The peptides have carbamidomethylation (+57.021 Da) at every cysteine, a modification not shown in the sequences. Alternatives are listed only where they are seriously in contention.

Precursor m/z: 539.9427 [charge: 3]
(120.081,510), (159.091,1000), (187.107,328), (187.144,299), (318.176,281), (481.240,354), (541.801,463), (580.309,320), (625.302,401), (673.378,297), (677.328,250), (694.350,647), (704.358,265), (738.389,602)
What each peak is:
159.091 imm W
187.107 y2-NH3
318.176 y3
481.240 y4
580.309 y5
625.302 b5
677.328 y6-NH3
694.350 y6
738.389 b6
Call: NQRPELWNVYNGK
Conf.: 0.99
Runners-up: none in contention
Molecular formula: C72H108N22O21 | Mass error: +0.2 ppm | Explained intensity: 70% | Neutral mass: 1616.806 Da | Order taken from the database: N1-E5, N11-K13

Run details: The sample: material: biological traces on historical clothing; extract: SDS-PAGE single band, trypsin digest. Protein digestion was performed with trypsin. Which instrument? Orbitrap Astral.